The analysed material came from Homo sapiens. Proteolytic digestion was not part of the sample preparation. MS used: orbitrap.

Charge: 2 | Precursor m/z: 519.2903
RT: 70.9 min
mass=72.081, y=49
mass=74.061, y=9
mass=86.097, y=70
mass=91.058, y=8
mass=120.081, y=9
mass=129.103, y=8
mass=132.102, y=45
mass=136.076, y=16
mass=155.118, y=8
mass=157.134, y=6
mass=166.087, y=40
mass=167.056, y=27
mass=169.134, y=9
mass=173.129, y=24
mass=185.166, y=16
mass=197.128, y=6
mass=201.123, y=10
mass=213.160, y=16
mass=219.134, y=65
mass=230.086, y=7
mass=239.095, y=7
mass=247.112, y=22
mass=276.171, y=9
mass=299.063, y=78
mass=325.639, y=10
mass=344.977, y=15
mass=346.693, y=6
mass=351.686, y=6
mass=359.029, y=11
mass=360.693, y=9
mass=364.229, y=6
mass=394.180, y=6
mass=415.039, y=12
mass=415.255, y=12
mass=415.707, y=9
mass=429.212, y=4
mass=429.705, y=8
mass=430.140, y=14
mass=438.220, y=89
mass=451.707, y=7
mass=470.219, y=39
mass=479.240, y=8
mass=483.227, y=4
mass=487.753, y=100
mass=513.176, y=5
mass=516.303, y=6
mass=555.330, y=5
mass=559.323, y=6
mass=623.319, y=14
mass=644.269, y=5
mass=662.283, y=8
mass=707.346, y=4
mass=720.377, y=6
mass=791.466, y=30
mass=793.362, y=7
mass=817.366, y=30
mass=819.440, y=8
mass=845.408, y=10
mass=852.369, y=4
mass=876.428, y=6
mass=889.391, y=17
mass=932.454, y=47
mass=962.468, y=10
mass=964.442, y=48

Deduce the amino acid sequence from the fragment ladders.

With a charge of 2+, the precursor at m/z 519.2903 amounts to 1036.566 Da as a neutral molecule.

From a start of water plus a proton (19.018), the y ions read from the C-terminal end:
y1 132.102: +113.084 = L/I
y2 219.134: +87.032 = S
y4 415.255: +196.121 = maybe P + V; order not shown
y5 516.303: +101.048 = T
y7 791.466: +275.163 = maybe F + K; order not shown
The last y ion falls 246.11 short of MH+, which corresponds to maybe M(+15.99) + V; order not shown

Reading from the N-terminal end, the b series starts at a proton (1.007):
b2 247.112: +246.105 = maybe M(+15.99) + V; order not shown
b3 394.180: +147.068 = F
b5 623.319: +229.139 = maybe K + T; order not shown
b6 720.377: +97.058 = P
b7 819.440: +99.063 = V
From the last b ion up to MH+ less water: 200.12 = maybe L/I + S, or T + V; order not shown

From b 394.180, y 516.303 and the neutral mass: 128.10 = K

What the steps support is [246.105 Da]FKTPVSL; they leave the rest open. L is written for L/I.

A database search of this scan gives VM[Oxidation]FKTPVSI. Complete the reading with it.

VM[Oxidation] accounts for the 246.105 gap (calc. 246.104).
Whole peptide: calculated 1036.563 Da, measured 1036.566.

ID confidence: 0.99
Labelled peaks: y1+ = 132.102, y2+ = 219.134, y4+ = 415.255, y5+ = 516.303, y7+ = 791.466, b2+ = 247.112, b3+ = 394.180, b5+ = 623.319, b6+ = 720.377, b6++ = 360.693, b7+ = 819.440, y2-H2O+ = 201.123, b5-CH4SO+ = 559.323, b6-H2O++ = 351.686, imm(V) = 72.081, imm(T) = 74.061, imm(L/I) = 86.097, imm(F) = 120.081